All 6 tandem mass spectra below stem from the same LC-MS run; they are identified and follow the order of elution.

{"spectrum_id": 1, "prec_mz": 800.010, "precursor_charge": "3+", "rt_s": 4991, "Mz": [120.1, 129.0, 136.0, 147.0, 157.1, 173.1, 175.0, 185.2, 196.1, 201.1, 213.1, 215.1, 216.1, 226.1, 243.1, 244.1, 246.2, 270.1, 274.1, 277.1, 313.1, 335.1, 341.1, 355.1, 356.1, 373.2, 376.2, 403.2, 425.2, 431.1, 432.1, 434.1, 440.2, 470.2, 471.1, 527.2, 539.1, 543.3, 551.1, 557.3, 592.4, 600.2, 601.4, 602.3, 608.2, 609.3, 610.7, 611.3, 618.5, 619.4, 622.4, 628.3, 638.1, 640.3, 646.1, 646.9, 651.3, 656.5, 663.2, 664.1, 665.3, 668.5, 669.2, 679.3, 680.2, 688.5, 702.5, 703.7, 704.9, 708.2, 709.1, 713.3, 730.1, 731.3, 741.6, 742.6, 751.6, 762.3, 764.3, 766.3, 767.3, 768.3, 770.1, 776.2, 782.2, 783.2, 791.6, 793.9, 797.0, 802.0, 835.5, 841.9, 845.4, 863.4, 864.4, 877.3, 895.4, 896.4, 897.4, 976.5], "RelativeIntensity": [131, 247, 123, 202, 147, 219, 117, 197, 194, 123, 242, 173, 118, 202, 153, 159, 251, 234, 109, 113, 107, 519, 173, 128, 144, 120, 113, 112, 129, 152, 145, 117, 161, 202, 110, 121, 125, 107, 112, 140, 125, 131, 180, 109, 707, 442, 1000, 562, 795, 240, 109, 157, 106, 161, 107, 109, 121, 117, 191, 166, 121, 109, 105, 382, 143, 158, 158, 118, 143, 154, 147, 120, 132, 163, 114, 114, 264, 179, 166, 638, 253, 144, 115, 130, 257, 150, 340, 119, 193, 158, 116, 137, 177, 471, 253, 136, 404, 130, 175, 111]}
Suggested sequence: ELSQC[+57.0215]IC[+57.0215]IGTPDGAESAGTDC[+57.0215]R as its M+1 isotope
Probability: 99%
Bond coverage: 9 of 21
Organism: Mus musculus
Order taken from the database: E1-L2, S3-I6, C7-T10, P11-A14, G18-D20
Fragment ions: y12^2 (618.5) | y5 (608.2) | y7 (766.3) | y2 (335.1) | a7 (863.4) | y8 (895.4) | y6 (679.3) | y7 isotope (767.3) | a2 (215.1) | b6 (731.3) | b2 (243.1) | y1-H2O (157.1) | y6 isotope (680.2) | y8-H2O (877.3) | b5-H2O (600.2) | y8 isotope (896.4) | y1 (175.0)

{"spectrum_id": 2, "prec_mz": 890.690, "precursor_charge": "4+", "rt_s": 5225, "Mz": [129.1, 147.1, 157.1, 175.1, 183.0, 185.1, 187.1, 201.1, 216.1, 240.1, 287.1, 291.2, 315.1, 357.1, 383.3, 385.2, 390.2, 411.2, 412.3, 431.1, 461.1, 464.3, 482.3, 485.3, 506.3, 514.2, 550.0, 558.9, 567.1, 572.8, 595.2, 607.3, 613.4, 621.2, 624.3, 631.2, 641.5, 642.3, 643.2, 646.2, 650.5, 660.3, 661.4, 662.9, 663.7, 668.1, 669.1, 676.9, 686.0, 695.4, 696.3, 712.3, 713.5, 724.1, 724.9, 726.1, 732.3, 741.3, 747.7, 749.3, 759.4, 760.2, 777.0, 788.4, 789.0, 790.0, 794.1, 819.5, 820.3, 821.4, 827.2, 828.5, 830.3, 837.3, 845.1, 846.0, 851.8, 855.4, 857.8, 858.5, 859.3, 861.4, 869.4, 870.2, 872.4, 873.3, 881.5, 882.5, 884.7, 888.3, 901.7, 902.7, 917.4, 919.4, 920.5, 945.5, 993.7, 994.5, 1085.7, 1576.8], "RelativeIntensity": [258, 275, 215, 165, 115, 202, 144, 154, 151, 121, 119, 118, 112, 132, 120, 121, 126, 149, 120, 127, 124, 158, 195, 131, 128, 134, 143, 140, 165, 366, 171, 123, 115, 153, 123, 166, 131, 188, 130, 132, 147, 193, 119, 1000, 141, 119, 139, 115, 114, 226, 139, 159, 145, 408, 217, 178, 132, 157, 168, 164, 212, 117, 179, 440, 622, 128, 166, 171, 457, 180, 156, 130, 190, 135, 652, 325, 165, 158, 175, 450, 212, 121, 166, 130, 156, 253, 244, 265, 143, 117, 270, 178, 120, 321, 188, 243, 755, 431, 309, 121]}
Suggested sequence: EKTDADVASQVSSAPSPSLLGEDGQAVVAQC[+57.0215]ASKR as its M+1 isotope
Probability: 98%
Bond coverage: 18 of 34
Organism: Mus musculus
Order taken from the database: E1-D6, Q10-V11, S13-A14, P15-S16, P17-S18, G21-V27, S33-K34
Fragment ions: y19^3 (662.9) | y19^2 (993.7) | y16^2 (845.1) | y7 (820.3) | y15^2 (788.4) | y21^3 (724.1) | b11^2 (572.8) | y8 (919.4) | y21^2 or b22^2 (1085.7) | y17^2 (901.7) | b14^2 or y13^2 (695.4) | y1-H2O (157.1) | b7 (759.4) | b6 (660.3) | b8 (830.3) | b6-H2O (642.3) | y8 isotope (920.5) | y7 isotope (821.4) | y23^3 (777.0) | y1 (175.1) | y6 (749.3) | b7-H2O (741.3) | y5 (621.2) | y6-NH3 (732.3) | y3 (390.2) | y4 (461.1) | b2-H2O (240.1) | b9 (917.4) | b7 isotope (760.2)

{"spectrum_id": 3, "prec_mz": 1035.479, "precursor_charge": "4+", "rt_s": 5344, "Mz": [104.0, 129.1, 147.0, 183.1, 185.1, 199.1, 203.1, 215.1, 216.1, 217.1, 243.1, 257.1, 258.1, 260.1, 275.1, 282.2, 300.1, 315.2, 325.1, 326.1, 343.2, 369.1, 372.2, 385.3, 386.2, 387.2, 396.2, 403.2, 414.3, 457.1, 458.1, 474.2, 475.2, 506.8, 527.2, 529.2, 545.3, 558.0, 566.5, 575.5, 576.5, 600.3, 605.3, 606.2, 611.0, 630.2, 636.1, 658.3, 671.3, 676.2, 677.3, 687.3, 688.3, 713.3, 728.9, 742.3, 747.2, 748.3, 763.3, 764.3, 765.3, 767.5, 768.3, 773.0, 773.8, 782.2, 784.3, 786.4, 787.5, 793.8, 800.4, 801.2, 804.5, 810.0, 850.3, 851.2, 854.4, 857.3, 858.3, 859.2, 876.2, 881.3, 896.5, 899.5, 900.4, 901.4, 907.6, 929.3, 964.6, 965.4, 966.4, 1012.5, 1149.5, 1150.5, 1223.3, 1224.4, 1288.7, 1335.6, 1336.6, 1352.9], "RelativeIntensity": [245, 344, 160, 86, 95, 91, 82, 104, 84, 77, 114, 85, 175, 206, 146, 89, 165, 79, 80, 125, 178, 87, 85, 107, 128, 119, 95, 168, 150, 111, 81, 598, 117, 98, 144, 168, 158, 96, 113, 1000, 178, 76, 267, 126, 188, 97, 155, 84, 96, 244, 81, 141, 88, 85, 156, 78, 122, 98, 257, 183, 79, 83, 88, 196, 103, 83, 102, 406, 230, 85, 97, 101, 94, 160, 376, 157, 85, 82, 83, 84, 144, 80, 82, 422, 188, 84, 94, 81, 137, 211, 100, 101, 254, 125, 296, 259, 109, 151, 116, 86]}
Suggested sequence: VSKVDTGVILEEGELKDDGEDSEMQVDAPSDSSAMAQQK as its M+1 isotope
Probability: 90%
Bond coverage: 24 of 38
Organism: Mus musculus
Order taken from the database: V1-K3, G13-E14, L15-D18, G19-E23, M24-Q25, D27-A28, P29-S30
Fragment ions: y11^2 (575.5) | y4 (474.2) | b9 (899.5) | b8 (786.4) | y8 (850.3) | y1-H2O (129.1) | b23^2 (1223.3) | y5 (605.3) | y7 (763.3) | y11 (1149.5) | imm M (104.0) | y6 (676.2) | b8 isotope (787.5) | y9 (965.4) | b9 isotope (900.4) | y2-NH3 (258.1) | y3 (403.2) | b5 (529.2) | y1 (147.0) | y8 isotope (851.2) | b14^2 (728.9) | b12^2 (636.1) | y13 (1335.6) | b4 (414.3) | y2 (275.1) | b7 (687.3) | b18^2 (964.6) | y5 isotope (606.2) | y11 isotope (1150.5) | y4 isotope (475.2) | y13 isotope (1336.6) | b24^2 or b37^3 (1288.7) | y9 isotope (966.4) | b10^2 (506.8) | b6 (630.2) | b4-H2O (396.2) | b25^2 (1352.9) | y2-H2O (257.1) | y6 isotope (677.3) | b3 (315.2)

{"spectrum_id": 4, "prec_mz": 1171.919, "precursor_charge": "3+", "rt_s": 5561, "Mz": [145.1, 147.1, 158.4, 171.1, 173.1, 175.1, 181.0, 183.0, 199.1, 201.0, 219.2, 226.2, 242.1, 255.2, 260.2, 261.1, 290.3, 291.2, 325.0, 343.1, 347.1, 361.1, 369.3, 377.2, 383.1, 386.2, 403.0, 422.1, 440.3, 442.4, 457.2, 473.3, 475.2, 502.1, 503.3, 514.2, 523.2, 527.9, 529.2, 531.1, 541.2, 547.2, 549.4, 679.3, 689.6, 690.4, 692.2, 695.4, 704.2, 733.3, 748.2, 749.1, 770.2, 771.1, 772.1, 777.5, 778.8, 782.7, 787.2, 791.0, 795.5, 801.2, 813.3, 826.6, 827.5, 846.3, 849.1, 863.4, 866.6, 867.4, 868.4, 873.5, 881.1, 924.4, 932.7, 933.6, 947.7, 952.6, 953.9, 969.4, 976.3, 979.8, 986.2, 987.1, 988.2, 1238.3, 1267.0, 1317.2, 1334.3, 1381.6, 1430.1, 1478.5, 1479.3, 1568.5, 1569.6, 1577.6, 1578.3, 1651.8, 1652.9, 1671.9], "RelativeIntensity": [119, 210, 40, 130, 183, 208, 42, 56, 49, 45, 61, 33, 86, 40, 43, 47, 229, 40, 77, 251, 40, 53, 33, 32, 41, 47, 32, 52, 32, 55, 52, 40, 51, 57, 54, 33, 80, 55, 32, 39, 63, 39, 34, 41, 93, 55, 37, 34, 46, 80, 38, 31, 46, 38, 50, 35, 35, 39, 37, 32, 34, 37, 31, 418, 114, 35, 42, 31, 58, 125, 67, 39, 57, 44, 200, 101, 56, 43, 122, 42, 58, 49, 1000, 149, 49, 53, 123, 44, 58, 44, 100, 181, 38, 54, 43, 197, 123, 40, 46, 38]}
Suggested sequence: TASTPTPPQTGGSLEPQPN[+0.9840]GESPQVAVIIRPDDR
Probability: 99%
Bond coverage: 12 of 33
Organism: Mus musculus
Order taken from the database: T1-A2, P5-T6, P8-Q9, G12-Q17, P18-N19, G20-D32
Fragment ions: y28^3 (986.2) | b4-H2O (343.1) | y2 (290.3) | y1 (175.1) | y17^2 (932.7) | y30^2 (1577.6) | b2 (173.1) | y28^2 (1478.5) | y7-NH3 (867.4) | y24^2 (1267.0) | y27^3 (953.9) | a2 (145.1) | y27^2 (1430.1) | b3-H2O (242.1) | y7-NH3 isotope (868.4) | y23^2 (1238.3) | b4 (361.1) | y15 isotope (1652.9) | y25^2 (1317.2) | b3 (260.2) | y15 (1651.8) | b9-H2O (863.4)

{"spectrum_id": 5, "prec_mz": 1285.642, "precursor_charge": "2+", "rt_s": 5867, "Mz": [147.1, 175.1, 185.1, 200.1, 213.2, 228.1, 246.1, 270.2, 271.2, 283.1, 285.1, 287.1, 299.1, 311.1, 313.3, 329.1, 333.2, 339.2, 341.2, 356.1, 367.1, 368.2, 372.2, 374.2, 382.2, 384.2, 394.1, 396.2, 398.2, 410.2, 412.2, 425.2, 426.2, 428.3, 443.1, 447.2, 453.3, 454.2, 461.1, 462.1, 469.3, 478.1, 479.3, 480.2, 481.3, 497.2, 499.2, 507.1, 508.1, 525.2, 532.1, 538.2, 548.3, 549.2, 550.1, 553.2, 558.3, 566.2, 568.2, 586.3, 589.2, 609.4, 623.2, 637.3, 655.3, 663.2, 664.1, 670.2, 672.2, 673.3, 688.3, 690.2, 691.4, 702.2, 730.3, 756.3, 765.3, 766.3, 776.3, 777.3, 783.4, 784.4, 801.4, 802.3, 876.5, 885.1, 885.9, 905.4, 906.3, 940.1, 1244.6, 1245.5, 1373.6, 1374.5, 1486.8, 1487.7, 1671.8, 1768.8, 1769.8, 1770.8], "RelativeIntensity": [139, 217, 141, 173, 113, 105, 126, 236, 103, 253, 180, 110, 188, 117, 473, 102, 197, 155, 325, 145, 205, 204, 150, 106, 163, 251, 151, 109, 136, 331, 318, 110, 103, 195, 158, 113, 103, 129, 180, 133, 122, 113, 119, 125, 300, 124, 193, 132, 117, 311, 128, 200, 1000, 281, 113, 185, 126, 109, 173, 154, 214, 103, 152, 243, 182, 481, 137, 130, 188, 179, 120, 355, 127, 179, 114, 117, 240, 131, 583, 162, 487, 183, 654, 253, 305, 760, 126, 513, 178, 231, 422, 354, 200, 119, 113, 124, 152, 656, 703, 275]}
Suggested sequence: LVGAASSSQPGQIEPLEELDTNSAR as its M+1 isotope
Probability: 99%
Bond coverage: 19 of 24
Organism: Mus musculus
Order taken from the database: L1-V2, S8-Q9, G11-Q12, P15-E17
Fragment ions: y5 (548.3) | y16^2 (885.1) | y16 isotope (1769.8) | y16 (1768.8) | b9 (801.4) | y7 (776.3) | y8 (905.4) | b9-H2O (783.4) | y6 (663.2) | a4 (313.3) | y11 (1244.6) | y11 isotope (1245.5) | b4 (341.2) | b5 (412.2) | b6-H2O (481.3) | y5 isotope (549.2) | b9 isotope (802.3) | a5 (384.2) | b3 (270.2) | y1 (175.1) | y12 (1373.6) | y3 (333.2) | b6 (499.2) | b8-H2O (655.3) | y8 isotope (906.3) | y7 isotope (777.3) | b7 (586.3) | y15 (1671.8) | b5-H2O (394.1) | a2 (185.1) | y6 isotope (664.1) | y2 (246.1) | a7 (558.3) | y13 isotope (1487.7) | y12 isotope (1374.5) | y4 (447.2) | y13 (1486.8) | b2 (213.2) | y2-H2O (228.1)

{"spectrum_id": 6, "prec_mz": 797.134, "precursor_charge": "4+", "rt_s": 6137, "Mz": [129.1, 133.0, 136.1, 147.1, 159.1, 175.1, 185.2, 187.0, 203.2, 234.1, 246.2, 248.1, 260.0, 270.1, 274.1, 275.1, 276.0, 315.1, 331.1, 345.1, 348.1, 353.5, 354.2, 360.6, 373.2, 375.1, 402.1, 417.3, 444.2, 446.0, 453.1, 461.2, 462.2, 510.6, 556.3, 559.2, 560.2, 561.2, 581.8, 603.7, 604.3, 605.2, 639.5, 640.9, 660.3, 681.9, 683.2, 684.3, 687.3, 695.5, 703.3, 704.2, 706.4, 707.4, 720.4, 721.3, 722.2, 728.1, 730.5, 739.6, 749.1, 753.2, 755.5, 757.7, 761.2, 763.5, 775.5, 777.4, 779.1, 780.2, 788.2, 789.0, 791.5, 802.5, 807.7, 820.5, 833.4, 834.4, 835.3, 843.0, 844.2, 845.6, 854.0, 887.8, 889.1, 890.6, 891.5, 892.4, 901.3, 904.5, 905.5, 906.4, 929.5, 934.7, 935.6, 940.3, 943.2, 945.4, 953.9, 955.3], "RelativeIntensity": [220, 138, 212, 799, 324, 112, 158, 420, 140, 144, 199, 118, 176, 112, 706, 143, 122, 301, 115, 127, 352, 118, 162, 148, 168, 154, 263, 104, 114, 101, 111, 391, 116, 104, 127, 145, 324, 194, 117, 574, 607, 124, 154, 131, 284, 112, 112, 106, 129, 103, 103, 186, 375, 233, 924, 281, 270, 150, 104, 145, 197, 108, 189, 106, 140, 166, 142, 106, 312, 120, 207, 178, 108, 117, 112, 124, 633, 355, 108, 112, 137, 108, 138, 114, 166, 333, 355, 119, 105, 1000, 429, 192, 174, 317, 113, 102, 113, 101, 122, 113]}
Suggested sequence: DAQSPDESKTNEKLYTVC[+57.0215]DVALC[+57.0215]VINSK as its M+1 isotope
Probability: 99%
Bond coverage: 13 of 27
Organism: Mus musculus
Order taken from the database: D1-A2, P5-Y15, T16-V17, C18-V20
Fragment ions: y8 (904.5) | y6 (720.4) | y1 (147.1) | y7 (833.4) | y8 isotope (905.5) | b2 (187.0) | y4 (461.2) | y7 isotope (834.4) | y3 (348.1) | y5 (560.2) | a2 (159.1) | b3 (315.1) | y6 isotope (721.3) | b4 (402.1) | y1-H2O (129.1) | imm Y (136.1) | y2 (234.1) | b15^2 (854.0) | b17^2 (953.9) | y4 isotope (462.2) | y3-NH3 (331.1) | y4-NH3 (444.2) | y6-NH3 (703.3)

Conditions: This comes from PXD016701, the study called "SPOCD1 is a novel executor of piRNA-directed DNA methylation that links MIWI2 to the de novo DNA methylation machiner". The analysed material came from Mus musculus. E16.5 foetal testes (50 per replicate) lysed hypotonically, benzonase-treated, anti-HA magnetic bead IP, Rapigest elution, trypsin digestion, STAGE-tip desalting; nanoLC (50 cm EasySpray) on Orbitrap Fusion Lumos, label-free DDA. Sample conditions: material: foetal testis; time: embryonic day 16.5; genotype: Spocd1 HA-tagged (Spocd1HA/+); treatment: benzonase; extract: anti-HA immunoprecipitation. Peptides were produced with trypsin as the protease. Fragmentation by HCD; spectra measured on Orbitrap Fusion Lumos. Fragment tolerance: 0.5 m/z.